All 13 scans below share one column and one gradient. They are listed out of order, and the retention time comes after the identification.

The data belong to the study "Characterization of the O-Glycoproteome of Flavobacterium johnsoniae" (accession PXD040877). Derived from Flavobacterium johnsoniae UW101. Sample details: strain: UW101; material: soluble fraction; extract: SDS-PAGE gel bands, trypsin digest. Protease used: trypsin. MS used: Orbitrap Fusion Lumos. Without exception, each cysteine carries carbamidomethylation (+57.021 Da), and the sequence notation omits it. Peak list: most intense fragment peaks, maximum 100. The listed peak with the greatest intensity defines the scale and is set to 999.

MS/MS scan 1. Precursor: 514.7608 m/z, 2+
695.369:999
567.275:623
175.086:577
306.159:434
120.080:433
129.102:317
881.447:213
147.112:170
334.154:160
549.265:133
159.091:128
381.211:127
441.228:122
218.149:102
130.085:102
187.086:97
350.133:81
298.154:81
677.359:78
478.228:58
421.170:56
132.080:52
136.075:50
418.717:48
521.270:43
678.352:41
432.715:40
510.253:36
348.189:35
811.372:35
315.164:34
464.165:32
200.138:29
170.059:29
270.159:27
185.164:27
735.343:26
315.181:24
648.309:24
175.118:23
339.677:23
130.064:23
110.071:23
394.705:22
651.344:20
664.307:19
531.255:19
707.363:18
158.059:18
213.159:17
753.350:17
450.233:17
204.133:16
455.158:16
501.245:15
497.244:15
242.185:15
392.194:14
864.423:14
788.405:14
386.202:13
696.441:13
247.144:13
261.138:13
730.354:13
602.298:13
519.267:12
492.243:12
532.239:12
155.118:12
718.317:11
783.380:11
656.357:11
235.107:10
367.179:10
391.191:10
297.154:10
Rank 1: FWKGEYAK [firm, 99%]
Ions assigned:
immonium F: 120.080
y1-H2O: 129.102
y1-NH3: 130.085
immonium Y: 136.075
y1: 147.112
immonium W: 159.091
y2-H2O: 200.138
y2: 218.149
int YA: 235.107
int KGE-H2O: 297.154
a2: 306.159
int KGE: 315.164
int WK: 315.181
b2: 334.154
y6-NH3 2+: 339.677
y6 2+: 348.189
int GEY: 350.133
y3: 381.211
int GEYA: 421.170
y7-NH3 2+: 432.715
y7 2+: 441.228
int KGEY: 478.228
y4-H2O: 492.243
int WKGE: 501.245
y4: 510.253
b4: 519.267
y5-H2O: 549.265
y5: 567.275
b5: 648.309
y6-H2O: 677.359
y6: 695.369
a6: 783.380
b6: 811.372
y7-NH3: 864.423
y7: 881.447
Elution time: 22.4 minutes

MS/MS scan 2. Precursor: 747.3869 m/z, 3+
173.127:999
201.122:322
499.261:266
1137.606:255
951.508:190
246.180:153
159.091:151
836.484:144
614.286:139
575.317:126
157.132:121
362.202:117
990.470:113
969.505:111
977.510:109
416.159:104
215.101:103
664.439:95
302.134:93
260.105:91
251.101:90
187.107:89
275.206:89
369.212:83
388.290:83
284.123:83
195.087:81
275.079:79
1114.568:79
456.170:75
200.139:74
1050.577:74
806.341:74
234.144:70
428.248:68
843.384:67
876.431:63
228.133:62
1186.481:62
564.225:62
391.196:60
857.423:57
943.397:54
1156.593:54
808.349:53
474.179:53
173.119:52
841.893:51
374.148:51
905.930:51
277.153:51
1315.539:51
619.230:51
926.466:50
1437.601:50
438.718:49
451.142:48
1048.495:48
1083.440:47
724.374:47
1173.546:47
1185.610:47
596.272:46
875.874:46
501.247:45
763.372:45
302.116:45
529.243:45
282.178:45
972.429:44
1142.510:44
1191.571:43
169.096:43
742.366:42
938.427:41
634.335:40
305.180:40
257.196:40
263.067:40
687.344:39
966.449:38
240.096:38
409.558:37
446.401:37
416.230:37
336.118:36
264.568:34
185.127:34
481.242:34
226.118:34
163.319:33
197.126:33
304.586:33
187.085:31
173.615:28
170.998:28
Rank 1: ALKDFPGM[+15.9949]NISVDGDYIIKK [firm, 99%]
Ions assigned:
a2: 157.132
b2: 185.127
y2-H2O: 257.196
y2: 275.206
y3: 388.290
b4: 428.248
b8 2+: 438.718
b5: 575.317
y5: 664.439
y7: 836.484
b8: 876.431
b9-CH4SO: 926.466
y8: 951.508
b9: 990.470
y9: 1050.577
y10: 1137.606
b11-NH3: 1173.546
Elution time: 32.6 minutes

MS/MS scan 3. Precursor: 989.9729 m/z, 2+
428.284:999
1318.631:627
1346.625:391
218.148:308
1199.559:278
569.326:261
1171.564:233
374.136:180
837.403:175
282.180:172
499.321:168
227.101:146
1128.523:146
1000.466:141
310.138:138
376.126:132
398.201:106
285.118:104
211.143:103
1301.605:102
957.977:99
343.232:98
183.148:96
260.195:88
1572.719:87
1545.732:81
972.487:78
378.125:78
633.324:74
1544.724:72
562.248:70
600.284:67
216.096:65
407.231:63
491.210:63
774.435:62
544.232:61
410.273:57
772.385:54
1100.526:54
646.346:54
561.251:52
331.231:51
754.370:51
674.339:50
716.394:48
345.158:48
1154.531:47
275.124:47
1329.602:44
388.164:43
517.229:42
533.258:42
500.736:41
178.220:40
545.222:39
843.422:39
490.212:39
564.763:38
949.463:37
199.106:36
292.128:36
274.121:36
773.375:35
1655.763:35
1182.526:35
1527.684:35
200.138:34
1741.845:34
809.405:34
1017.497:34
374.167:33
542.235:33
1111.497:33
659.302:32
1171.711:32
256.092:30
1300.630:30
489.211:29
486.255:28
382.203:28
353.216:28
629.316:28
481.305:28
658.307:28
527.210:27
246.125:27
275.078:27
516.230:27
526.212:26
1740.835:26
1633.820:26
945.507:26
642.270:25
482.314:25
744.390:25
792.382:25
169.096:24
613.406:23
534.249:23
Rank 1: RPCFIYYQAFPEM[+15.9949]IK [firm, 99%]
Ions assigned:
y2: 260.195
y3-CH4SO: 343.232
int PEM[+15.9949]: 374.136
int FPE: 374.167
y3: 407.231
b7 2+: 500.736
a4: 533.258
b4-NH3: 544.232
b4: 561.251
b8 2+: 564.763
y5-CH4SO: 569.326
b9 2+: 600.284
y5: 633.324
a5: 646.346
b5: 674.339
y6-CH4SO: 716.394
a6: 809.405
b6: 837.403
prec-CH4SO 2+: 957.977
b7: 1000.466
a8: 1100.526
b8-NH3: 1111.497
b8: 1128.523
a9: 1171.564
b9-NH3: 1182.526
b9: 1199.559
a10: 1318.631
b10-NH3: 1329.602
b10: 1346.625
a12: 1544.724
a12 iso1: 1545.732
b12: 1572.719
b13-CH4SO: 1655.763
Elution time: 34.7 minutes

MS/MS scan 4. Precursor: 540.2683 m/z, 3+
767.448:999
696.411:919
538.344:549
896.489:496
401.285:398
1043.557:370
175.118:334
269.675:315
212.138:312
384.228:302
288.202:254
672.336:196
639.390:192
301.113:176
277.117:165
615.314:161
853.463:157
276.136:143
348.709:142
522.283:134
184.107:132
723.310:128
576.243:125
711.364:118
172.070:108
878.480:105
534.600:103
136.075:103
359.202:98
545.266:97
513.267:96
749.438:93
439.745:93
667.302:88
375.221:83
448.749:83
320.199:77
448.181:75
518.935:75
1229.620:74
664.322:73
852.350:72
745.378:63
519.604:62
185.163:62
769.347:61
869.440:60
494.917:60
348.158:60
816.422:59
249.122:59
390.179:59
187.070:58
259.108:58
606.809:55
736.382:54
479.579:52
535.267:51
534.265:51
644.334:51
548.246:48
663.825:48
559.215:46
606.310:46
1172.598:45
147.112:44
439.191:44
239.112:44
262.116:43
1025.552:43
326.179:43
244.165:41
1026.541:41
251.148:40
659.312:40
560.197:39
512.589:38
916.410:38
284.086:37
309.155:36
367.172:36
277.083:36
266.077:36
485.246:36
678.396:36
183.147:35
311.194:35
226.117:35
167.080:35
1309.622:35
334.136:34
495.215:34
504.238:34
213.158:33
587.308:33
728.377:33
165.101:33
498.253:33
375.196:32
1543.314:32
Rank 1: M[+15.9949]KNGEFEAGTHILR [firm, 99%]
Ions assigned:
int NG: 172.070
y1: 175.118
int GE: 187.070
b2-CH4SO: 212.138
int TH: 239.112
int EF-CO: 249.122
int HI: 251.148
b2-NH3: 259.108
y4 2+: 269.675
b2: 276.136
int EF: 277.117
y2: 288.202
int NGE: 301.113
y5-H2O 2+: 311.194
y5 2+: 320.199
b3-CH4SO: 326.179
int GEF: 334.136
y6 2+: 348.709
int AGTH: 367.172
y7-H2O 2+: 375.221
y7 2+: 384.228
b3: 390.179
y3: 401.285
y8-H2O 2+: 439.745
int NGEF: 448.181
y8 2+: 448.749
prec-CH4SO 3+: 518.935
y9 2+: 522.283
prec-H2O 3+: 534.265
y4: 538.344
a5: 548.246
b5-NH3: 559.215
b5: 576.243
y11-H2O 2+: 606.310
y11-H2O 2+ iso1: 606.809
y11 2+: 615.314
y5: 639.390
b6-CH4SO: 659.312
y12-NH3 2+: 663.825
y12-NH3 2+ iso1: 664.322
y12 2+: 672.336
y6-H2O: 678.396
y6: 696.411
b6: 723.310
y13 2+: 736.382
y7-H2O: 749.438
y7: 767.448
b7: 852.350
y8-H2O: 878.480
y8: 896.489
b9-CH4SO: 916.410
y9-H2O: 1025.552
y9: 1043.557
y10: 1172.598
y11: 1229.620
Elution time: 24.1 minutes

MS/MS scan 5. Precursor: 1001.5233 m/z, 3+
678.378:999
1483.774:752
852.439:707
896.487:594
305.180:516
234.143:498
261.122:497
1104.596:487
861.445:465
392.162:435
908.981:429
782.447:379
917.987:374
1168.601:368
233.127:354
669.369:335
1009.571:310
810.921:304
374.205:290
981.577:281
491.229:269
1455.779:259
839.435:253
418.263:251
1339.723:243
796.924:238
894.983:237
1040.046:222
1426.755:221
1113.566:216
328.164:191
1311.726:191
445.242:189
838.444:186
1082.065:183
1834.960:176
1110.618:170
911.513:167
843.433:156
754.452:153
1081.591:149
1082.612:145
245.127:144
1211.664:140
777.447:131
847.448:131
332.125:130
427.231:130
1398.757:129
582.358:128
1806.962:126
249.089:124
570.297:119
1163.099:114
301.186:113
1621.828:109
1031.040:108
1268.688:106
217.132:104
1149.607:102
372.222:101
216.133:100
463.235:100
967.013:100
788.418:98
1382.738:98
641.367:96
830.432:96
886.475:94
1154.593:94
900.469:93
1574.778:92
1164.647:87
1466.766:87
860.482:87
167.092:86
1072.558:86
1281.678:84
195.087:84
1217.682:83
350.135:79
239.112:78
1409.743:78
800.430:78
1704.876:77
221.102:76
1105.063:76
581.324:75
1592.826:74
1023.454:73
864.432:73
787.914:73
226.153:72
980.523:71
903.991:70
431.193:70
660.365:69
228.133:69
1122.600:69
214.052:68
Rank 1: ERNGLVINITTGASGHTLPFM[+15.9949]VPYIASK [good, 95%]
Ions assigned:
int GH-CO: 167.092
int GH: 195.087
y2-H2O: 216.133
int PF-CO: 217.132
int HT-H2O: 221.102
int IN: 228.133
int PY-CO: 233.127
y2: 234.143
int HT: 239.112
int PF: 245.127
int PY: 261.122
y3: 305.180
int PYI: 374.205
int PFM[+15.9949]: 392.162
y4: 418.263
int PYIA: 445.242
int PFM[+15.9949]V: 491.229
b5: 570.297
y5: 581.324
a6: 641.367
y6-H2O: 660.365
b6: 669.369
y6: 678.378
a7: 754.452
y7: 777.447
b7: 782.447
b16 2+: 810.921
b17-H2O 2+: 852.439
y8-CH4SO: 860.482
b17 2+: 861.445
b8: 896.487
b18-H2O 2+: 908.981
b18 2+: 917.987
a9: 981.577
b9: 1009.571
b20-H2O 2+: 1031.040
b20 2+: 1040.046
y10-CH4SO: 1104.596
b10: 1110.618
b21 2+: 1113.566
b22-NH3 2+: 1154.593
b22 2+: 1163.099
y10: 1168.601
b11: 1211.664
y11-CH4SO: 1217.682
b12: 1268.688
y11: 1281.678
a13: 1311.726
b13: 1339.723
y12: 1382.738
a14: 1398.757
b14: 1426.755
a15: 1455.779
b15: 1483.774
a18: 1806.962
b18: 1834.960
Likely interfering peptide: TM[+15.9949]TVMLGENNKLTYYM[+15.9949]GLLESPIAGPK/3 at m/z 1001.83, with b2 249.089, y3 301.186, b3 350.135, y4 372.222, y6 582.358, y9 911.513
Elution time: 39.2 minutes

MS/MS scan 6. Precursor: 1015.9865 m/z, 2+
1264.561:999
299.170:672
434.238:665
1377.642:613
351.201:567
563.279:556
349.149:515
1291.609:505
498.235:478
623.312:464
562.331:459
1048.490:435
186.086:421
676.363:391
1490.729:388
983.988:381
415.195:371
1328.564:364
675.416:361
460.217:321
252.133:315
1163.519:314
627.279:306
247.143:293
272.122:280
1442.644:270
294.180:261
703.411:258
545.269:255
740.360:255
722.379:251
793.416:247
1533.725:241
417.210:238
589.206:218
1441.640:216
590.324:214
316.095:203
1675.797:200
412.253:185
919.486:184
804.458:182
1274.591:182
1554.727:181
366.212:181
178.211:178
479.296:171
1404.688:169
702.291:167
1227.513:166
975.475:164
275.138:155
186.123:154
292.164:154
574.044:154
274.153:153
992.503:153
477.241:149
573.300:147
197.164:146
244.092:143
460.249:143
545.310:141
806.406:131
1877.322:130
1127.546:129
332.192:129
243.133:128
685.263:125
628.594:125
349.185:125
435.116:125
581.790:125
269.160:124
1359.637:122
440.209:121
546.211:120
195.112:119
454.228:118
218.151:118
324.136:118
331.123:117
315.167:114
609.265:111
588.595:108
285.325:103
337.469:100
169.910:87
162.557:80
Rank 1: KYGQLLTDNEEIEM[+15.9949]GFK [firm, 99%]
Ions assigned:
b2-H2O: 274.153
b2-NH3: 275.138
b2: 292.164
y2: 294.180
int GQL: 299.170
int TDN: 331.123
int YGQ: 349.149
b3: 349.185
y3: 351.201
int GQLL: 412.253
y4-CH4SO: 434.238
b4-NH3: 460.217
b8 2+: 460.249
b4: 477.241
y4: 498.235
a5: 562.331
y5-CH4SO: 563.279
b5-NH3: 573.300
b10 2+: 581.790
b5: 590.324
y5-H2O: 609.265
y5: 627.279
a6: 675.416
y6-CH4SO: 676.363
b6: 703.411
y6: 740.360
b7: 804.458
b8: 919.486
prec-CH4SO 2+: 983.988
y9-CH4SO: 1048.490
y10-CH4SO: 1163.519
y10: 1227.513
y11-CH4SO: 1264.561
b11-NH3: 1274.591
b11: 1291.609
y11: 1328.564
y12-CH4SO: 1377.642
b12: 1404.688
y12: 1441.640
y12 iso1: 1442.644
y13-CH4SO: 1490.729
b13: 1533.725
y13: 1554.727
Likely interfering peptide: GDVINVNAQQAQAVYQNAK/2 at m/z 1016.01, with b3 272.122, y3 332.192, y5 623.312, y6 722.379, y7 793.416
Elution time: 32.0 minutes

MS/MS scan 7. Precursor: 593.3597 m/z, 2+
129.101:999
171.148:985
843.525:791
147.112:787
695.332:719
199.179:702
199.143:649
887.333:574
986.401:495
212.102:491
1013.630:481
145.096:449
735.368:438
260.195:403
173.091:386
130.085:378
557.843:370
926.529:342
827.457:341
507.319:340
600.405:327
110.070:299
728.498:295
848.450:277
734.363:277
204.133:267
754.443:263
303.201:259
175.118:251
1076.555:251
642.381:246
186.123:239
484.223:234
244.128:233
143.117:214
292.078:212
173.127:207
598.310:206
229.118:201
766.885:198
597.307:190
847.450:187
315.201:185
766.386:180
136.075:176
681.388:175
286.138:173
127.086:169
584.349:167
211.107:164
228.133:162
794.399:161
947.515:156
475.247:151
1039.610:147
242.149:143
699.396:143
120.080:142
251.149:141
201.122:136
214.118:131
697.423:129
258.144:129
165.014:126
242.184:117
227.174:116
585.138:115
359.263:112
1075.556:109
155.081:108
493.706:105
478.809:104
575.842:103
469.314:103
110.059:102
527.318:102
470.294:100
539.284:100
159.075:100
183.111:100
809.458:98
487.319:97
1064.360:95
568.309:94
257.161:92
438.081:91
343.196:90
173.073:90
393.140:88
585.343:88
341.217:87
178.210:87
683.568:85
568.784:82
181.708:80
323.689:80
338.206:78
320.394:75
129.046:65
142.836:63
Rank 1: ATGIDKLQVLK [firm, 99%]
Ions assigned:
y1-H2O: 129.101
y1-NH3: 130.085
a2: 145.096
y1: 147.112
b2-H2O: 155.081
b2: 173.091
b3-H2O: 212.102
y2-H2O: 242.184
y2: 260.195
int GID: 286.138
a4: 315.201
int LQV: 341.217
b4: 343.196
y3: 359.263
y4-H2O: 469.314
y4-NH3: 470.294
y8 2+: 478.809
y4: 487.319
y9 2+: 507.319
y10 2+: 557.843
b6-H2O: 568.309
y5: 600.405
b7-H2O: 681.388
b7: 699.396
y6: 728.498
b8: 827.457
y7: 843.525
b9: 926.529
y9: 1013.630
b10: 1039.610
Likely interfering peptide: IIQSTGVEVIHLGHDR/3 at m/z 591.99, with y1 175.118, b2 227.174, y4 484.223, y5 597.307, y6 734.363, y7 847.450, y9 1075.556
Elution time: 28.2 minutes

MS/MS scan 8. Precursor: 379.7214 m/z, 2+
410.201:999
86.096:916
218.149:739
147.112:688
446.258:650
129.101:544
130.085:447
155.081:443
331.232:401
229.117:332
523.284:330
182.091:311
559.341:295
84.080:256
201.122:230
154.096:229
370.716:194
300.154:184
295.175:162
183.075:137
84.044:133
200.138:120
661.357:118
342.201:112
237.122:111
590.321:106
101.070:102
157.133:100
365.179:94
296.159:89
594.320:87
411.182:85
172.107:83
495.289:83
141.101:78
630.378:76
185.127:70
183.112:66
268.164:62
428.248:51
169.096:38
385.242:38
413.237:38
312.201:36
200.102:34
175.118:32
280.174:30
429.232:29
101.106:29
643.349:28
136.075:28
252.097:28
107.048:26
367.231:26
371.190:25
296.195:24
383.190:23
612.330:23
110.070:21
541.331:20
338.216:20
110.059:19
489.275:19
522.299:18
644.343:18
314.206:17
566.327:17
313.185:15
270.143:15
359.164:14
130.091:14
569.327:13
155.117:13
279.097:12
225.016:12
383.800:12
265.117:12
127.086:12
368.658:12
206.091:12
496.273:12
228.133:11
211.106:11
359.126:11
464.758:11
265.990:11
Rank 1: QALDLAK [firm, 99%]
Ions assigned:
immonium Q-NH3: 84.044
immonium K-NH3: 84.080
immonium L/I: 86.096
a1: 101.070
immonium K: 101.106
y1-H2O: 129.101
y1-NH3: 130.085
y1: 147.112
int AL-CO: 157.133
a2: 172.107
b2-H2O: 182.091
b2-NH3: 183.075
int AL: 185.127
b2: 200.102
y2-H2O: 200.138
y2-NH3: 201.122
y2: 218.149
int LD: 229.117
y5 2+: 280.174
b3-H2O: 295.175
b3-NH3: 296.159
int ALD: 300.154
b3: 313.185
y3-NH3: 314.206
y3: 331.232
int LDL: 342.201
prec-H2O 2+: 370.716
b4-H2O: 410.201
b4-NH3: 411.182
int ALDL: 413.237
y4-H2O: 428.248
y4-NH3: 429.232
y4: 446.258
b5-H2O: 523.284
y5-H2O: 541.331
y5: 559.341
b6-H2O: 594.320
b6: 612.330
y6: 630.378
Elution time: 24.2 minutes

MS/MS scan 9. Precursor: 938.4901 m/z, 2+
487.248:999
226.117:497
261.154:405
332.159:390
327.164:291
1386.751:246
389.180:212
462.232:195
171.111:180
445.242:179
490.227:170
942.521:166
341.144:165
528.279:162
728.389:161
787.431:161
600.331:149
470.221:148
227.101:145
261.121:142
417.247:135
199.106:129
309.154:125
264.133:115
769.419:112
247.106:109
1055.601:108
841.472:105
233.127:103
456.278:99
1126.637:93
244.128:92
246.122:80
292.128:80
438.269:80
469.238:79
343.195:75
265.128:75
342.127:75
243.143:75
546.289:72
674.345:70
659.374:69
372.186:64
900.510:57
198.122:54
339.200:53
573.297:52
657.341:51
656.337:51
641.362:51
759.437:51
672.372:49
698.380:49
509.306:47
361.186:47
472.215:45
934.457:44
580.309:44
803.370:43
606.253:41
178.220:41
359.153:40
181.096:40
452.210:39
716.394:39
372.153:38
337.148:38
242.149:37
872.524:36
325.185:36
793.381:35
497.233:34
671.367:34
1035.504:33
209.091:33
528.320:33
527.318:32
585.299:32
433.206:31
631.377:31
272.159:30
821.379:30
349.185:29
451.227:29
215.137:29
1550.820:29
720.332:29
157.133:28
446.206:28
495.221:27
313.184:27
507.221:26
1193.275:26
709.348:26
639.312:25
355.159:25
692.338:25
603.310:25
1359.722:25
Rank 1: TPQYPYAITLGALPENK [firm, 99%]
Ions assigned:
a2: 171.111
b2-H2O: 181.096
int PQ-CO: 198.122
b2: 199.106
int PE-H2O: 209.091
int IT: 215.137
int PQ: 226.117
int PE: 227.101
int YP-CO: 233.127
int LGA: 242.149
y2-H2O: 243.143
y2-NH3: 244.128
int YP: 261.121
y2: 261.154
int QY-CO: 264.133
int TLG: 272.159
int QY: 292.128
b3-H2O: 309.154
b3: 327.164
int PYA: 332.159
int GALP: 339.200
int PEN: 341.144
int TLGA: 343.195
y3-H2O: 372.186
int PQY: 389.180
int PYAI: 445.242
a4: 462.232
y4-H2O: 469.238
y4-NH3: 470.221
b4-H2O: 472.215
y4: 487.248
b4: 490.227
int YPYA: 495.221
int PYAIT: 546.289
y5: 600.331
int PYAITL: 659.374
y6: 671.367
int PQYPYA: 720.332
y7: 728.389
a7: 793.381
b7-H2O: 803.370
b7: 821.379
y8: 841.472
b8: 934.457
y9: 942.521
b9: 1035.504
y10: 1055.601
y11: 1126.637
y13: 1386.751
Elution time: 38.6 minutes

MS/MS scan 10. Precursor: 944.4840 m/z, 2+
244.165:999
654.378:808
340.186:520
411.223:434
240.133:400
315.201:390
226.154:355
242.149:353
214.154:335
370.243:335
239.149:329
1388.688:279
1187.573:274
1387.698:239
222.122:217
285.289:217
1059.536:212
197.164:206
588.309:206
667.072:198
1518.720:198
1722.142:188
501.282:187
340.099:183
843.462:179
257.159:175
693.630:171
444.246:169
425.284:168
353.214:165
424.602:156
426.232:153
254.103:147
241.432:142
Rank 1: KQIMSIETDSTPLEAPK [firm, 99%]
Ions assigned:
int QI-CO: 214.154
y2-H2O: 226.154
b2-H2O: 239.149
b2-NH3: 240.133
int QI: 242.149
y2: 244.165
b2: 257.159
y3: 315.201
int PLE: 340.186
b3-NH3: 353.214
b3: 370.243
int PLEA: 411.223
y4-H2O: 426.232
y4: 444.246
b4: 501.282
b5: 588.309
y6: 654.378
y11: 1187.573
y13: 1387.698
y14: 1518.720
Elution time: 30.4 minutes

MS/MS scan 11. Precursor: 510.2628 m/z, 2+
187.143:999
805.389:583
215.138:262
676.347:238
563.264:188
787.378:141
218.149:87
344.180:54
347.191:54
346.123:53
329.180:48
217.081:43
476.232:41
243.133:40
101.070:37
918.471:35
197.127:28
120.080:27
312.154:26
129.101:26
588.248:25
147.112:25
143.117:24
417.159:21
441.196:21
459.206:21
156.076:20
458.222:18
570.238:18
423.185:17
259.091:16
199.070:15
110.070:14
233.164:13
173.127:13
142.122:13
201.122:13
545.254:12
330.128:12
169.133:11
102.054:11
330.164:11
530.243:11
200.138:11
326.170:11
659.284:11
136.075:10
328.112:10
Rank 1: TLELSEEAK [firm, 99%]
Ions assigned:
immonium E: 102.054
y1-H2O: 129.101
y1: 147.112
a2: 187.143
b2-H2O: 197.127
int SE-H2O: 199.070
y2-H2O: 200.138
y2-NH3: 201.122
b2: 215.138
int SE: 217.081
y2: 218.149
int LE: 243.133
int EE: 259.091
b3-H2O: 326.170
int SEE-H2O: 328.112
y3-H2O: 329.180
int EEA: 330.128
y3-NH3: 330.164
b3: 344.180
int SEE: 346.123
y3: 347.191
int SEEA: 417.159
y4-H2O: 458.222
y4-NH3: 459.206
y4: 476.232
y5-H2O: 545.254
y5: 563.264
y6: 676.347
y7-H2O: 787.378
y7: 805.389
y8: 918.471
Elution time: 25.4 minutes

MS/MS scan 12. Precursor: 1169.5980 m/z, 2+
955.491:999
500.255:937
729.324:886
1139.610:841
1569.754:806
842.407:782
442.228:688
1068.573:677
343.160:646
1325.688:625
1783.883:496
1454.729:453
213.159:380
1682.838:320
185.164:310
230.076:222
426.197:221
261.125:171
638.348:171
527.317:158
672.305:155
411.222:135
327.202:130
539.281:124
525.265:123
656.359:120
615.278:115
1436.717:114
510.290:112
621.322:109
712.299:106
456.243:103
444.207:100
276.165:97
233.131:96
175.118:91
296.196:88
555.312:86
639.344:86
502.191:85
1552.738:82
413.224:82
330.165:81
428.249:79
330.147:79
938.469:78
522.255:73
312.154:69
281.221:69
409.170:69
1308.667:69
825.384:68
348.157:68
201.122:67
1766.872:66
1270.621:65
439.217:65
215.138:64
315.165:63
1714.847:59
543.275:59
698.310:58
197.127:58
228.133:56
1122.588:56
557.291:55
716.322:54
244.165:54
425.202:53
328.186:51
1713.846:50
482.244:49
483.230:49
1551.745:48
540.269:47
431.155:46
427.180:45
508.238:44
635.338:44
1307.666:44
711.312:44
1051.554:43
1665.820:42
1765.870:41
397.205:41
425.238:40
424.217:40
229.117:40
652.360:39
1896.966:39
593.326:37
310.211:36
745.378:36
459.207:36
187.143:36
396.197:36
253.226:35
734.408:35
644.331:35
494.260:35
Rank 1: VLNDITIDEWAIIIGGDSHTR [firm, 99%]
Ions assigned:
y1: 175.118
a2: 185.164
int IT-CO: 187.143
int IT-H2O: 197.127
int DI-CO: 201.122
b2: 213.159
int IT: 215.138
int LN: 228.133
int DI: 229.117
int ND: 230.076
y2: 276.165
int DIT-H2O: 312.154
b3: 327.202
int DIT: 330.165
int LND: 343.160
y3-NH3: 396.197
y3: 413.224
b4-H2O: 424.217
b4-NH3: 425.202
int DEW: 431.155
b4: 442.228
int NDIT: 444.207
int LNDI: 456.243
int TIDE: 459.207
y4-H2O: 482.244
y4-NH3: 483.230
y4: 500.255
int DEWA: 502.191
a5: 527.317
b5: 555.312
y5: 615.278
b6-H2O: 638.348
b6: 656.359
y6: 672.305
y7-H2O: 711.312
y7-NH3: 712.299
y7: 729.324
y8-NH3: 825.384
y8: 842.407
y9-NH3: 938.469
y9: 955.491
y10-NH3: 1051.554
y10: 1068.573
y11-NH3: 1122.588
y11: 1139.610
b11: 1270.621
y12-NH3: 1308.667
y12: 1325.688
y13-H2O: 1436.717
y13: 1454.729
y14-H2O: 1551.745
y14-NH3: 1552.738
y14: 1569.754
y15-NH3: 1665.820
y15: 1682.838
y16-H2O: 1765.870
y16-NH3: 1766.872
y16: 1783.883
y17: 1896.966
Elution time: 44.1 minutes

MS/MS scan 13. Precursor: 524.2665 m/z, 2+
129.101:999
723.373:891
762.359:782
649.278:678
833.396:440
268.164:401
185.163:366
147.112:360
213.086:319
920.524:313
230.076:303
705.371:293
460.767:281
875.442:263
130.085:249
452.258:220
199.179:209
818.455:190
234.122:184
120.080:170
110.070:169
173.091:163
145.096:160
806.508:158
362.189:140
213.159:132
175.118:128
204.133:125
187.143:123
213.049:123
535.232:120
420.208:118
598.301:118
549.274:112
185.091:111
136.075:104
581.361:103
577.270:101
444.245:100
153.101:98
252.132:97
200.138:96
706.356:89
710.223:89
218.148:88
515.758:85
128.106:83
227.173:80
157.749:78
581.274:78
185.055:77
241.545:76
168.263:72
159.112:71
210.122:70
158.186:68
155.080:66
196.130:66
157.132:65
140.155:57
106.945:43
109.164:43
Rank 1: ATIINDSEGK [firm, 99%]
Ions assigned:
y1-H2O: 129.101
y1-NH3: 130.085
a2: 145.096
y1: 147.112
b2-H2O: 155.080
b2: 173.091
y2: 204.133
b3-H2O: 268.164
y4: 420.208
prec-NH3 2+: 515.758
y5: 535.232
y6: 649.278
y7: 762.359
y8: 875.442
Elution time: 22.5 minutes